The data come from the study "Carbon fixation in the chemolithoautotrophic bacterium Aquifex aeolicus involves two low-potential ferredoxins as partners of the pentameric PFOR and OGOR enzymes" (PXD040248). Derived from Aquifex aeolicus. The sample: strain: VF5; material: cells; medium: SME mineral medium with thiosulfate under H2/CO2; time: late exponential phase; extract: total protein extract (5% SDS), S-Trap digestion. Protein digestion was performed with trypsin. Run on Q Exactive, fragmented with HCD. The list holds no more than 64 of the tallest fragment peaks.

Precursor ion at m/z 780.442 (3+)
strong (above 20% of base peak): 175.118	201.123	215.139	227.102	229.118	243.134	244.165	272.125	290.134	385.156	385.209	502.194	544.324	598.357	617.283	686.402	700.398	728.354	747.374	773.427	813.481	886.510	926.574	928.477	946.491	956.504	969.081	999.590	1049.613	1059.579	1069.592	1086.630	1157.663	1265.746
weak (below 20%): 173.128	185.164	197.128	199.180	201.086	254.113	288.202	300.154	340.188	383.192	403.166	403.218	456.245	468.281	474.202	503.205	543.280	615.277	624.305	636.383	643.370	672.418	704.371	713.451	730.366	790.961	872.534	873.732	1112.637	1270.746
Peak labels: 244.165 = y2 +PK, 643.370 = y6, 700.398 = y7 +G, 813.481 = y8 +I, 926.574 = y9 +L, 1265.746 = y12 +PEI, 969.081 = y18(2+), 243.134 = b2 +EI, 403.166 = b3 +C(+57.02), 946.491 = b8, 468.281 = y4-NH3, 385.156 = b3-H2O, 928.477 = b8-H2O, 215.139 = a2, 340.188 = PEI internal, 544.324 = PPHLV internal, 672.418 = PPHLVK internal
Peptide: EIC(+57.02)PPHLVKPEILIGTGQLPK (90%)
PTMs: carbamidomethylation on C3
Matched intensity: 34%
Protein: Serine--tRNA ligase (serS, O66647)
Organism: Aquifex aeolicus
Stretches of unproven order: E1-I2, P4-V8, P10-I12, T16-L19, P20-K21